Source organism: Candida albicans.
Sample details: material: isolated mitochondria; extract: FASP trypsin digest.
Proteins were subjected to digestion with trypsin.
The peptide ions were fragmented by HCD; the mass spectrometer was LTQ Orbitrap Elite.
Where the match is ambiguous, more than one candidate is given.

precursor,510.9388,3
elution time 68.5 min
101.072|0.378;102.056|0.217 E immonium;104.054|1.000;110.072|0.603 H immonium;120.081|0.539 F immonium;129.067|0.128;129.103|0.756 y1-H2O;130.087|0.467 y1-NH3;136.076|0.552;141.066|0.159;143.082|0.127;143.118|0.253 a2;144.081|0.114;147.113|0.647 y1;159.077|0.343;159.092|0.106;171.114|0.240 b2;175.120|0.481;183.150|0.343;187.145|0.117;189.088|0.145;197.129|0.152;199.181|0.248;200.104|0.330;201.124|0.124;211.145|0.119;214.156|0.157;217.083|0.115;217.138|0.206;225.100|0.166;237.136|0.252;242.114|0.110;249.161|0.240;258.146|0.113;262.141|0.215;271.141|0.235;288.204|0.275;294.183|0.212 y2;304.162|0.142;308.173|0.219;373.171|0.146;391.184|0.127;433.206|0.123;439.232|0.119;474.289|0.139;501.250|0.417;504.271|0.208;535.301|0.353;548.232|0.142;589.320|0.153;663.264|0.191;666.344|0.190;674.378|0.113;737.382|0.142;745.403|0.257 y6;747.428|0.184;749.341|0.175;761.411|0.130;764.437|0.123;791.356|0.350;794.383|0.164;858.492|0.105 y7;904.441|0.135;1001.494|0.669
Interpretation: LGTTGNEISHNLFK, strong
PTMs: none
Formula: C67H107N19O22
Mass error: +7.0 ppm
Explained intensity: 27%
Cleavages seen: 5 of 13
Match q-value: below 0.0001
Species: Candida albicans
Measured neutral mass: 1529.795 Da